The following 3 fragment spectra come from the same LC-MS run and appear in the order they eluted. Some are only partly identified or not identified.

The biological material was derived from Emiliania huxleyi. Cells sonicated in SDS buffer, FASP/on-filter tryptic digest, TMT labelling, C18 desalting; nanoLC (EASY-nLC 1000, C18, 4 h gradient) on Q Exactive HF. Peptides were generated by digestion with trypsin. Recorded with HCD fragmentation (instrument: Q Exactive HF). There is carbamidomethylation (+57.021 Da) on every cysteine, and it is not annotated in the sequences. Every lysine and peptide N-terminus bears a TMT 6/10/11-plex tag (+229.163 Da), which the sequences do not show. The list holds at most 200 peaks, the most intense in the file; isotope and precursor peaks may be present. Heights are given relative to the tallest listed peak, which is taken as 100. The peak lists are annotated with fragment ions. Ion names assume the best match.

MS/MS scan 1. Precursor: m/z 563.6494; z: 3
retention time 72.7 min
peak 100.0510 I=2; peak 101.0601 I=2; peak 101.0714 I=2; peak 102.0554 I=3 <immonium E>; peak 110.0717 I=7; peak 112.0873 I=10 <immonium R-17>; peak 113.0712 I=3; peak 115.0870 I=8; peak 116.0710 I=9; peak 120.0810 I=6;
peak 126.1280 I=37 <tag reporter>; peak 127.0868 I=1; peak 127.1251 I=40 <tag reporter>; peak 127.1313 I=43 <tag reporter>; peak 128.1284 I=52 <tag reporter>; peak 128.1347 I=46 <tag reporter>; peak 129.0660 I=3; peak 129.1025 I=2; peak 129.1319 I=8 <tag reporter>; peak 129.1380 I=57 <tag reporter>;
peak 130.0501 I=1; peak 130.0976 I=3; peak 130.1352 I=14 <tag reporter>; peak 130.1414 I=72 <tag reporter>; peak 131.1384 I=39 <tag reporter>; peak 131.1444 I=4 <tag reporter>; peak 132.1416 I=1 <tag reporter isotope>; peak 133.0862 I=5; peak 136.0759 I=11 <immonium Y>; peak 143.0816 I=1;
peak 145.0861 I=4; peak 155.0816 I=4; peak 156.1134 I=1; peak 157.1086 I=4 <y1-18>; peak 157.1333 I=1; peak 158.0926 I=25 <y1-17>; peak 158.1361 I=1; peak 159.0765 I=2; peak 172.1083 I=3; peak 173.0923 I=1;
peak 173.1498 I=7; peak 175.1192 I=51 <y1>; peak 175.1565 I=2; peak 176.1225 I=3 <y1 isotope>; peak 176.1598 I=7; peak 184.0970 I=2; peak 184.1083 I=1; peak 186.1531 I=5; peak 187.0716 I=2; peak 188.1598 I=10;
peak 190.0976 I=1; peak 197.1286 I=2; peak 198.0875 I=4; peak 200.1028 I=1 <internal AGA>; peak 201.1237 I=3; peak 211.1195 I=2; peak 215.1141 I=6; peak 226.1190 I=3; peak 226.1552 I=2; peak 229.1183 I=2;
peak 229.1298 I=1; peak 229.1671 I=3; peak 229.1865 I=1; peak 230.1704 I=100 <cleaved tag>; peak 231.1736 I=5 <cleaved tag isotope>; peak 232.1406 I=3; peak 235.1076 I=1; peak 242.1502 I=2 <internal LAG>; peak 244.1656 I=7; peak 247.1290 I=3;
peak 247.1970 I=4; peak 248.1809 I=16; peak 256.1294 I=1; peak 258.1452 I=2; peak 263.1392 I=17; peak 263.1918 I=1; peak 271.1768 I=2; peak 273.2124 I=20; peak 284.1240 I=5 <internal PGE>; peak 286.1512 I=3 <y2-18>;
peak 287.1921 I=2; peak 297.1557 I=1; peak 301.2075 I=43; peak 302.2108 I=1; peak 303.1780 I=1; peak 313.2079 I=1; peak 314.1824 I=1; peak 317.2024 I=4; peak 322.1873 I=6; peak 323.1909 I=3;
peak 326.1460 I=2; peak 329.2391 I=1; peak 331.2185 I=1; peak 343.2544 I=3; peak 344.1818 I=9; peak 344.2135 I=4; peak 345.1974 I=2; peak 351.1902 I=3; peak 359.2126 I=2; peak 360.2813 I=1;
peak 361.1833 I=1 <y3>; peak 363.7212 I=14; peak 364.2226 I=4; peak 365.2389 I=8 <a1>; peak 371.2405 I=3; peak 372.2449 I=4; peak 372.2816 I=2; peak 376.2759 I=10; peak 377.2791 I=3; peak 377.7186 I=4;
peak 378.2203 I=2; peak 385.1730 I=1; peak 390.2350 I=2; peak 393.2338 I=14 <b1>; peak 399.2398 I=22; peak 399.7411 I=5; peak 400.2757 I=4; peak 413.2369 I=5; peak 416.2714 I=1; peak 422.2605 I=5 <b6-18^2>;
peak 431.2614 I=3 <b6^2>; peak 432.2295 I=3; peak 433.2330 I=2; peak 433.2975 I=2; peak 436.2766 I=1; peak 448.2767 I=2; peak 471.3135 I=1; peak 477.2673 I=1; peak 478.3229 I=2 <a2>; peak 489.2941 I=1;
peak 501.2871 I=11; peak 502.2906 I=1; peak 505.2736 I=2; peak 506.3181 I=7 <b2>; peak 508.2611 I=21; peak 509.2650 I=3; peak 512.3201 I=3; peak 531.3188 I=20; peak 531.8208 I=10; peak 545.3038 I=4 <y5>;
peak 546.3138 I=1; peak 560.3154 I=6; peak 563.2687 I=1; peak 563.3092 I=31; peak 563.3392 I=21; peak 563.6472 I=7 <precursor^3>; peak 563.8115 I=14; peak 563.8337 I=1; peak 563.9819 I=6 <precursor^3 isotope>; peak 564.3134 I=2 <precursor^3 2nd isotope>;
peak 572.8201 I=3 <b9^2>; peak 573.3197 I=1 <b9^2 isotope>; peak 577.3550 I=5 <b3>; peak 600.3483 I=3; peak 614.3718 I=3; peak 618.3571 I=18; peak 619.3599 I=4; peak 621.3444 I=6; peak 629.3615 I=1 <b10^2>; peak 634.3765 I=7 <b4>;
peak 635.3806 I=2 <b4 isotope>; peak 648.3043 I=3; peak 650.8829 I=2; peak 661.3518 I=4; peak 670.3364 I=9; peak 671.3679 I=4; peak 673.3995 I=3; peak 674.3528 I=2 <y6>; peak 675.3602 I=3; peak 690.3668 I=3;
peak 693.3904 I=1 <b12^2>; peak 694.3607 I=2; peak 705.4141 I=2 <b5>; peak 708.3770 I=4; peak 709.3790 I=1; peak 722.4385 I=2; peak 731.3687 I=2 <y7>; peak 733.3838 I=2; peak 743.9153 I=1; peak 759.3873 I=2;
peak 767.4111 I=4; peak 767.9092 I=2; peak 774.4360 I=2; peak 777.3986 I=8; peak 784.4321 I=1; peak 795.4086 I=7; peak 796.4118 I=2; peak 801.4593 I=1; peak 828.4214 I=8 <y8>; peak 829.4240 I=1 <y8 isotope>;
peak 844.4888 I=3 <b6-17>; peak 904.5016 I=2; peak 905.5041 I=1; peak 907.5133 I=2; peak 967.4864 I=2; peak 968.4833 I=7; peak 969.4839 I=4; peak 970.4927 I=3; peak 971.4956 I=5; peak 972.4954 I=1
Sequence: YLAGARPGELAGER (80%)
Neutral mass: 1687.926 Da

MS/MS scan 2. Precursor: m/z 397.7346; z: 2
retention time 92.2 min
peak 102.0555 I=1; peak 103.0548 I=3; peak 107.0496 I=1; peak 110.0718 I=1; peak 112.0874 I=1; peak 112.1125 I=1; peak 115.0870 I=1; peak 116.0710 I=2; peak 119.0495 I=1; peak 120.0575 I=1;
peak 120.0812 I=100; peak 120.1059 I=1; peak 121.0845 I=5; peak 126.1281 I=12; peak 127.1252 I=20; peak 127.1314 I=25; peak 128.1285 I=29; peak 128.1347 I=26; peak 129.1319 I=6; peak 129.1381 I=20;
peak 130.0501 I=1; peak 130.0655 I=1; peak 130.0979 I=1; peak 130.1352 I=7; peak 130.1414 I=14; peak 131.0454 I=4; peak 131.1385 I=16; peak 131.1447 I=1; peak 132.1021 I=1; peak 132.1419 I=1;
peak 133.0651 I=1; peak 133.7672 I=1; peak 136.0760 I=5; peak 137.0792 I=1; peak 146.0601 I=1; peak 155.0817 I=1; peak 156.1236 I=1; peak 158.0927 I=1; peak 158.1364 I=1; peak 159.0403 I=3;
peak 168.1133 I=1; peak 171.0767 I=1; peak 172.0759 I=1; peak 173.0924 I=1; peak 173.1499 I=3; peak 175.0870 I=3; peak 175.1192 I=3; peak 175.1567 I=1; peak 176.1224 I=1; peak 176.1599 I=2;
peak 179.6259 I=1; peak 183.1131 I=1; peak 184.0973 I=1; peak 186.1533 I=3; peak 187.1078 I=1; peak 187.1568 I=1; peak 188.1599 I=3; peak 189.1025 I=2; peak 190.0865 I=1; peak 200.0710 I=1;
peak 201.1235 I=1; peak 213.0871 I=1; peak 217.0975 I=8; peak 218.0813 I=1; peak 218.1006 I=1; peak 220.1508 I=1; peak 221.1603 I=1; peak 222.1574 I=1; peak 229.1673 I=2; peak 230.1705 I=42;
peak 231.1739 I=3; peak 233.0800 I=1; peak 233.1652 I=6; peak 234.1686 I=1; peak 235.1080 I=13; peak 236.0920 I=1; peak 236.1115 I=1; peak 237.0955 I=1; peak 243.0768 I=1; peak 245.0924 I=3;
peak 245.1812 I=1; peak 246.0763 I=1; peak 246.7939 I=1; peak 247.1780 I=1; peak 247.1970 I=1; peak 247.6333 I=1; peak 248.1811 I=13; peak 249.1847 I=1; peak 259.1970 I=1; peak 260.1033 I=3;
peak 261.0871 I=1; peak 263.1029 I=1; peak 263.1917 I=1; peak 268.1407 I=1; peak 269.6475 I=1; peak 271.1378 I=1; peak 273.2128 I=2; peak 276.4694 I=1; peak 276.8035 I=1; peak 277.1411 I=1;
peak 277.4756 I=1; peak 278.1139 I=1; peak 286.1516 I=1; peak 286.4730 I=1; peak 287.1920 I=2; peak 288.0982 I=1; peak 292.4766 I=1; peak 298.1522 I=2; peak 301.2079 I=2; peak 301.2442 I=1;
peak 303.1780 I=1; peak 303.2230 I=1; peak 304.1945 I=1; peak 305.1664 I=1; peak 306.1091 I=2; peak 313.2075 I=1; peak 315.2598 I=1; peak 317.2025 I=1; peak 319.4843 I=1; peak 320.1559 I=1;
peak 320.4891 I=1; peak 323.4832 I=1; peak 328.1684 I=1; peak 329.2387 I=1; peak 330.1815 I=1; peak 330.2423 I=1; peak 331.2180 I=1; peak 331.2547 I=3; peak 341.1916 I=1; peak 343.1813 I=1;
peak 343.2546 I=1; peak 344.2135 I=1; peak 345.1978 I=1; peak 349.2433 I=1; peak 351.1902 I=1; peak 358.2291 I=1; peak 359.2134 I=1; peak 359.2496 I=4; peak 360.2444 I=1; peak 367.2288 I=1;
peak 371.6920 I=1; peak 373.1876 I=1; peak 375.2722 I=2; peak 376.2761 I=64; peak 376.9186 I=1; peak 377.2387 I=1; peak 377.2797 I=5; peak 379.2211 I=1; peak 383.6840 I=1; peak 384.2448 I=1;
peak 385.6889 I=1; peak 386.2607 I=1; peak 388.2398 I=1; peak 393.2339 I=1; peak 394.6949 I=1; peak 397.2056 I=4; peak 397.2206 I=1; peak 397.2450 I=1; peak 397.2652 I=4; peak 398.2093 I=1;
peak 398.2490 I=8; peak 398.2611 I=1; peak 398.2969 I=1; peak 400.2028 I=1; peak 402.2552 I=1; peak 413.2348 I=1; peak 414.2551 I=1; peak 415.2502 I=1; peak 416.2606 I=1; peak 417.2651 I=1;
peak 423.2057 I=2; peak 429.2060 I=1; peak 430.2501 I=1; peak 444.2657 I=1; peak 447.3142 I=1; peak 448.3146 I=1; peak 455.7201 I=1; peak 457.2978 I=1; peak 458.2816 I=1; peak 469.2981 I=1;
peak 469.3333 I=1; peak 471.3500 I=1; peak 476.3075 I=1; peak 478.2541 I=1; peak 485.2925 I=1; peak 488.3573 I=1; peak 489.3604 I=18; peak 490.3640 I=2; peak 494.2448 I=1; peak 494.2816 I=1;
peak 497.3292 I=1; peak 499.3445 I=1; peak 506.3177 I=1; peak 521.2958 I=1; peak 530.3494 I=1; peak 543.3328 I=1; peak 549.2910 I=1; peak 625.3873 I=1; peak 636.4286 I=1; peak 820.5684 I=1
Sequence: not identified
Neutral mass: 793.455 Da

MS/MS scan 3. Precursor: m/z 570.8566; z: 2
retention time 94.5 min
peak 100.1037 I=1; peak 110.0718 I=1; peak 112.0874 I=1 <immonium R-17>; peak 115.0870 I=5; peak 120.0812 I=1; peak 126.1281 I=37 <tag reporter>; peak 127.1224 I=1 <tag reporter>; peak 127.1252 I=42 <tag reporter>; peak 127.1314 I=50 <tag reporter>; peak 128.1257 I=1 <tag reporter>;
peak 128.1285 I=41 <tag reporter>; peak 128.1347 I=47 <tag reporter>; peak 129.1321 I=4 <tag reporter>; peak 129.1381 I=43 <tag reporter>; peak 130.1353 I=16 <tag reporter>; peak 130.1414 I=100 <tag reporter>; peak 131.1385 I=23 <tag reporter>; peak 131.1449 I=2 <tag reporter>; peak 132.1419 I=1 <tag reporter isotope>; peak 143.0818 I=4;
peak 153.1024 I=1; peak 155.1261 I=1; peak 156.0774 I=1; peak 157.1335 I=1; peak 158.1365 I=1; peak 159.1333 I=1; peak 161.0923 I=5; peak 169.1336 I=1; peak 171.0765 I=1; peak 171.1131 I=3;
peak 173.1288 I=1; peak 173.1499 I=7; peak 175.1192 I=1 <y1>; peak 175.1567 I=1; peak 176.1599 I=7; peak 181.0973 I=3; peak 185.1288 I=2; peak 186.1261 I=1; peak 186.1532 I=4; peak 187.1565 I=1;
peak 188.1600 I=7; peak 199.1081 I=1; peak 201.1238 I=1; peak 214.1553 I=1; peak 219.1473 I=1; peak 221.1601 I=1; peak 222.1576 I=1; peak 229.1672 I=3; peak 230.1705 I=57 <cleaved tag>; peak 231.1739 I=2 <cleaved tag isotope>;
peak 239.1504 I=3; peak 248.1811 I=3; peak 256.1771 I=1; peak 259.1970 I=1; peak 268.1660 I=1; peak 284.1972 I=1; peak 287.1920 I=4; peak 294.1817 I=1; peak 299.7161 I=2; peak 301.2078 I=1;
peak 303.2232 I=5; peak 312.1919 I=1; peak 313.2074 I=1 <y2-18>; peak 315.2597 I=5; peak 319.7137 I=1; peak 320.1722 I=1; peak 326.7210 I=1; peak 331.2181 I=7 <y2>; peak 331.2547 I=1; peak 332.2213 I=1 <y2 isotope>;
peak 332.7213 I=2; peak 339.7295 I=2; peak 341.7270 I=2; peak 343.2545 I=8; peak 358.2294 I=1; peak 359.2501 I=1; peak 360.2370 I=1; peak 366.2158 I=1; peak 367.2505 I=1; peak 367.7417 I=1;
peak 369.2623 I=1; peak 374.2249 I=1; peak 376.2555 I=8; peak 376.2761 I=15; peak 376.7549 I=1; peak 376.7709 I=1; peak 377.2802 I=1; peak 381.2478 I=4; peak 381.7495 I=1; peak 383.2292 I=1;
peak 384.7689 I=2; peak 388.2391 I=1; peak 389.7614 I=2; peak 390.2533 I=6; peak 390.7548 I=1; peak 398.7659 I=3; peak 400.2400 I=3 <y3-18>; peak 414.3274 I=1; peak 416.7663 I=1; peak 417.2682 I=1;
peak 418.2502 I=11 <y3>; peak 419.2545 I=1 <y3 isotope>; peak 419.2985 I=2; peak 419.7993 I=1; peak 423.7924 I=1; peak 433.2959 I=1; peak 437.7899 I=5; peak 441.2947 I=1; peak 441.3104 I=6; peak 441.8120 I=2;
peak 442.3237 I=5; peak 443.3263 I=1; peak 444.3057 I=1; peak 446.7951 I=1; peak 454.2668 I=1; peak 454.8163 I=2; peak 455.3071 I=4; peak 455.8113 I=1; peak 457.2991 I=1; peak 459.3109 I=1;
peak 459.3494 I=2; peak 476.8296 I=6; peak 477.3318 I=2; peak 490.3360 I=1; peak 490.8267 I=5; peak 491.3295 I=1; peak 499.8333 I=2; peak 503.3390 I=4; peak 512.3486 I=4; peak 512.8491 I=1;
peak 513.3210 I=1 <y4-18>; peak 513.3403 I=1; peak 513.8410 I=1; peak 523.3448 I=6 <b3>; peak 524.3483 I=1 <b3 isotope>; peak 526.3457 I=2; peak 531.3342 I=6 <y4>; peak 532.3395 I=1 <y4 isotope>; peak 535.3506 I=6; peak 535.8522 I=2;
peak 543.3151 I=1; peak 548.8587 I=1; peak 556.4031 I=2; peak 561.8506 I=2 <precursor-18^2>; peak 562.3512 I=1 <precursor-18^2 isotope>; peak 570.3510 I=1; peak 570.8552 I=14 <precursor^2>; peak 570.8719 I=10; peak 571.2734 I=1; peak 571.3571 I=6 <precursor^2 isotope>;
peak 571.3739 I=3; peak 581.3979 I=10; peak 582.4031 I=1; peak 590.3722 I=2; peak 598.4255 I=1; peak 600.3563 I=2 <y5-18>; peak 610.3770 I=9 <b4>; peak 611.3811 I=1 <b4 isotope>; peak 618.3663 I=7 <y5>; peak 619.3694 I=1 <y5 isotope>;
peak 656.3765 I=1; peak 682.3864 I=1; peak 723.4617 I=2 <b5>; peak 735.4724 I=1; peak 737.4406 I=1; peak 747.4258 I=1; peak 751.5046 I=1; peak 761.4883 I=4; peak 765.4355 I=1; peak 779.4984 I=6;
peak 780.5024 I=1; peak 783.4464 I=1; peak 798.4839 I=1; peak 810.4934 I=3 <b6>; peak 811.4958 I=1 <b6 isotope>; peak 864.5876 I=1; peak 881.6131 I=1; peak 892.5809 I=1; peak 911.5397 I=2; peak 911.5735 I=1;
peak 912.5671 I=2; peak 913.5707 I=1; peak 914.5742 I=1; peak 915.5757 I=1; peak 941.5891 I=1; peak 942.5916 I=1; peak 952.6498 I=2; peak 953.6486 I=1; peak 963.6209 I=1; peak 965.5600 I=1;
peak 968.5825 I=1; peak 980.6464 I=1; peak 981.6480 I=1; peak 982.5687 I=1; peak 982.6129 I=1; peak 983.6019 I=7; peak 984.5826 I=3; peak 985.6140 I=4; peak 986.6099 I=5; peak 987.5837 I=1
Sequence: VPPSLSRR (25%)
Neutral mass: 1139.699 Da